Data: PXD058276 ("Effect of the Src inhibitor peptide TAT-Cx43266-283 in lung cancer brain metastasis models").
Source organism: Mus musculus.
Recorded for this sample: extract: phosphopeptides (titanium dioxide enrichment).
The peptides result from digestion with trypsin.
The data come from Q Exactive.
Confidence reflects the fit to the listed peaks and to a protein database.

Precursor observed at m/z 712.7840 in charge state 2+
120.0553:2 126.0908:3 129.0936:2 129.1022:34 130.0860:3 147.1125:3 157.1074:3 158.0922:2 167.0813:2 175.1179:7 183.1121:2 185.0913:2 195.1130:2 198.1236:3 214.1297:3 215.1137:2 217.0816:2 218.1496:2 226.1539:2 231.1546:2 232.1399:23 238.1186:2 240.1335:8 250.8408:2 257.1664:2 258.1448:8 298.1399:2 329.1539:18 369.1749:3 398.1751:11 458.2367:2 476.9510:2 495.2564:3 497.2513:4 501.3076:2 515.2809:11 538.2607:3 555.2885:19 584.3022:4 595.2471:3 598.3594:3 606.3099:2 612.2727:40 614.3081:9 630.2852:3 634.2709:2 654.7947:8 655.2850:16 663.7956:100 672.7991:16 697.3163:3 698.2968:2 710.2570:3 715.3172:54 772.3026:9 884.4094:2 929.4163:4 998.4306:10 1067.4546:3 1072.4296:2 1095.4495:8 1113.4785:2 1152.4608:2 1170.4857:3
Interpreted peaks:
m/z 175.1179: y1
m/z 232.1399: y2
m/z 458.2367: y4
m/z 555.2885: y5
m/z 715.3172: y6
m/z 929.4163: y8
m/z 214.1297: b2
m/z 329.1539: b3
m/z 710.2570: b6
m/z 157.1074: y1-H2O
m/z 158.0922: y1-NH3
m/z 215.1137: y2-NH3
m/z 538.2607: y5-NH3
m/z 697.3163: y6-H2O
m/z 698.2968: y6-NH3
m/z 998.4306: y9-H3PO4
m/z 1113.4785: y10-H3PO4
m/z 1170.4857: y11-H3PO4
m/z 398.1751: b4-H3PO4
m/z 497.2513: b5-H3PO4
m/z 612.2727: b6-H3PO4
m/z 772.3026: b7-H3PO4
m/z 1095.4495: b10-H3PO4
m/z 1152.4608: b11-H3PO4
m/z 663.7956: p-H3PO4^2+
m/z 195.1130: int. PP
Top hit: RGDS[+79.9663]VDC[+57.0215]PPEGR (99%)
PTMs: phosphorylation on S4 and carbamidomethylation on C7
Theoretical neutral mass: 1423.5551 Da
Bonds covered: 8 of 11
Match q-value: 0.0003
Source protein: Voltage-dependent calcium channel beta subunit-associated regulatory protein (Cbarp, Q66L44)
Protein positions: 607-618
Protein's organism: Mus musculus
Neutral mass: 1423.553 Da
Order not shown by the fragments: R1-G2, V5-D6, P9-E10